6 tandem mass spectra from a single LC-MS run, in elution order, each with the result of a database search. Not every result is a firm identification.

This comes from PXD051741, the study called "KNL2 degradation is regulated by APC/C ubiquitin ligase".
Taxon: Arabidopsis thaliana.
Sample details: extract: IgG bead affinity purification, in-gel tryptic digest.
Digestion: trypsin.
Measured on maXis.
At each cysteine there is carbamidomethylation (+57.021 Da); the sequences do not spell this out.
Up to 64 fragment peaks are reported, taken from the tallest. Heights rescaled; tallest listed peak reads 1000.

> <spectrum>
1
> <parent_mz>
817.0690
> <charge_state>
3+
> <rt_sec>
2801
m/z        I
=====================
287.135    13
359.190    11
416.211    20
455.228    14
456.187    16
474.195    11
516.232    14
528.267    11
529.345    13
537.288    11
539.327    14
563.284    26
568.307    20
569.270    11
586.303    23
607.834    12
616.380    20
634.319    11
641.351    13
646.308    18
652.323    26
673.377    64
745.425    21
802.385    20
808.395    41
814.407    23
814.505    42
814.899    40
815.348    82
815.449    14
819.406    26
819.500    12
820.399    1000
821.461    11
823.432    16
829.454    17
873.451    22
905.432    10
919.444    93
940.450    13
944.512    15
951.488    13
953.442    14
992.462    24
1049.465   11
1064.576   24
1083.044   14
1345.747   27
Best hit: QCAHFFGVTISEQQAESGVVVR
Confidence in the match: 60%
Other possibilities: n/a
Labelled peaks:
529.35 y5
616.38 y6
745.43 y7
944.51 y9
516.23 b9-NH3(2+)
Another precursor seems to contribute: TGQPAILQTNVFTGGK [z=2] - b3 287.14, b5 455.23, b6 568.31, y8 823.43, y9 951.49, y10 1064.58, y13 1345.75

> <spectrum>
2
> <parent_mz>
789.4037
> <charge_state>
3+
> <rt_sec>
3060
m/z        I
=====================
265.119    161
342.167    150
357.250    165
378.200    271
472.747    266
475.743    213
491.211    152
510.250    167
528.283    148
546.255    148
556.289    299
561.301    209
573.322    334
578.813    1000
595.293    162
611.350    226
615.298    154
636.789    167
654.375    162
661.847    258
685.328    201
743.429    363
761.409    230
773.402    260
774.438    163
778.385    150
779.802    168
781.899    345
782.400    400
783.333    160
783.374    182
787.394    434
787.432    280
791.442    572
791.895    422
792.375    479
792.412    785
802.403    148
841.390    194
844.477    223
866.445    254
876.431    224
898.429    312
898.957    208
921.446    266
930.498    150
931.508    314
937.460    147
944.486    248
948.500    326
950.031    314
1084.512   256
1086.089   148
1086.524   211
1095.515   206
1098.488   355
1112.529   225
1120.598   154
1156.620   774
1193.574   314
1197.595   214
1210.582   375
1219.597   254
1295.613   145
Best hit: AGQLWENPSQVPQSTGLPISEK
Confidence in the match: 90%
Other possibilities: n/a
Labelled peaks:
573.32 y5
743.43 y7
844.48 y8
931.51 y9
1156.62 y11
578.81 y11(2+)
556.29 b5
685.33 b6
1210.58 b11
Another precursor seems to contribute: TYLLYCVTGEVTR [z=2] - b2 265.12, b3 378.20, y5 561.30, y7 761.41, y8 921.45, y9 1084.51, y10 1197.60

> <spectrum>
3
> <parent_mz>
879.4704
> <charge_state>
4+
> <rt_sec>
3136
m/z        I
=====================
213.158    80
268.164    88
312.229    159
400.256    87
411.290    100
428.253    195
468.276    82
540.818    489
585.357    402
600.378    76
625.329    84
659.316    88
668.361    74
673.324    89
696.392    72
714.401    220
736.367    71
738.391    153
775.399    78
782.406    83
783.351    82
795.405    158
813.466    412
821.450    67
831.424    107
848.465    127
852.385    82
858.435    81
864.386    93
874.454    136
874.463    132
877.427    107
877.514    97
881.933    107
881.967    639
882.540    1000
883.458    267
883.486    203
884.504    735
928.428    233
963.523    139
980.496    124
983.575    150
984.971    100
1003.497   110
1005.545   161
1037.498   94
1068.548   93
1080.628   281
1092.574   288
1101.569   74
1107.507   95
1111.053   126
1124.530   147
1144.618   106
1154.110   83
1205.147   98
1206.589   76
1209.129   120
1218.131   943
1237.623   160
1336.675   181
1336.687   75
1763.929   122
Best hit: LVVVYTPIREDGVQGHPVSASTEPVAVEPDILK
Confidence in the match: 90%
Other possibilities: n/a
Labelled peaks:
585.36 y5
714.40 y6
813.47 y7
884.50 y8
983.58 y9
1080.63 y10
540.82 y10(2+)
782.41 y23(3+)
1237.62 y24(2+)
1068.55 y30(3+)
1101.57 y31(3+)
213.16 b2
312.23 b3
411.29 b4
1763.93 b16
1218.13 b23(2+)
696.39 y6-H2O
1144.62 b22-H2O(2+)
1209.13 b23-H2O(2+)
268.16 int(PVA)

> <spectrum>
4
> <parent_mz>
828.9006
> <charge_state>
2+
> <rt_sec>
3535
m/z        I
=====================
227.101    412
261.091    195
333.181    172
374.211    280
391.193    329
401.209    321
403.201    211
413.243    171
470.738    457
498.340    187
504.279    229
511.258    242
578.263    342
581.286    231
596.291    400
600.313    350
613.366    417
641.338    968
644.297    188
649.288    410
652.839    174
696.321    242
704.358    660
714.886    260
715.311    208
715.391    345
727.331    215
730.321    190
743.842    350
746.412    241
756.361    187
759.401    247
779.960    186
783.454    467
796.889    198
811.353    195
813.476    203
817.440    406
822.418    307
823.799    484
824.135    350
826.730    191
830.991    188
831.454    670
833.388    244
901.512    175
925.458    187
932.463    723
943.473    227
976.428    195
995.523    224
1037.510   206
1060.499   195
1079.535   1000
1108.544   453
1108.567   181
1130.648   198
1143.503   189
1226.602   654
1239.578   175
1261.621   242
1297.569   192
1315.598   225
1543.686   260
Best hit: VAMEFFDLSEAAQAK
Confidence in the match: 90%
Other possibilities: n/a
Labelled peaks:
704.36 y7
817.44 y8
932.46 y9
1079.54 y10
1226.60 y11
743.84 y13(2+)
578.26 b5

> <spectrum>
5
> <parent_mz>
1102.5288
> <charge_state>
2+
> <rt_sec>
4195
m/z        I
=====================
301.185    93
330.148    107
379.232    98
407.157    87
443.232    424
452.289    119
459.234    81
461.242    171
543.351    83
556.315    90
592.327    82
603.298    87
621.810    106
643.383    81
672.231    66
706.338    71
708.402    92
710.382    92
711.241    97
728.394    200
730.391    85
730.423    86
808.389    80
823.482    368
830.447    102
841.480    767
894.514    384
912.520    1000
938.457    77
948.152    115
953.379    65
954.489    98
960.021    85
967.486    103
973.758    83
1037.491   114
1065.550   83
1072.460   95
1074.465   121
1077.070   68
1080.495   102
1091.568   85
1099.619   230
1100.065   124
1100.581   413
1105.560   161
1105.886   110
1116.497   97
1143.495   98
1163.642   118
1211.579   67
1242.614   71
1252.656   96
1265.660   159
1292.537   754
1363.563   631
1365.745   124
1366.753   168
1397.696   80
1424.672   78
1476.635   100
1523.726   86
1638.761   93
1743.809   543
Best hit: M(ox)LSIPGLIAPNEIQDEM(ox)VDS
Confidence in the match: 90%
Other possibilities: n/a
Labelled peaks:
711.24 y6
1292.54 y11
1363.56 y12
1476.64 y13
1743.81 y16
461.24 b4
728.39 b7
841.48 b8
912.52 b9
1252.66 b12
1365.75 b13
330.15 b3-H2O
443.23 b4-H2O
710.38 b7-H2O
823.48 b8-H2O
894.51 b9-H2O
1366.75 b13+i

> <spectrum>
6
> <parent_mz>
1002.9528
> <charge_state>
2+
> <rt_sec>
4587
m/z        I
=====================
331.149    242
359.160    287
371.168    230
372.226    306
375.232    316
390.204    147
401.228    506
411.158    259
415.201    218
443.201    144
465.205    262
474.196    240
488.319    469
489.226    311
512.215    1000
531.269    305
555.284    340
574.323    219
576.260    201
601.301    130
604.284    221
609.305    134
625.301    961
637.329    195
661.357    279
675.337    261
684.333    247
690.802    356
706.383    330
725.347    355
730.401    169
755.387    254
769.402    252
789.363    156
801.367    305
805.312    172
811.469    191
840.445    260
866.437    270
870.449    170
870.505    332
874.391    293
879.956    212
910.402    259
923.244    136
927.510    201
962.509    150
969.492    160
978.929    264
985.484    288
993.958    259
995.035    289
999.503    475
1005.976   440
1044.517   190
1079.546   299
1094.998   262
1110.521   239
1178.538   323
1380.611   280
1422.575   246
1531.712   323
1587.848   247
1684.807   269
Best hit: (pyro)-QVWDLSDQDNDSMLSLR
Confidence in the match: 90%
Other possibilities: n/a
Labelled peaks:
375.23 y3
488.32 y4
706.38 y6
1178.54 y10
1380.61 y12
690.80 y12(2+)
512.22 b4
625.30 b5
993.96 prec-H2O(2+)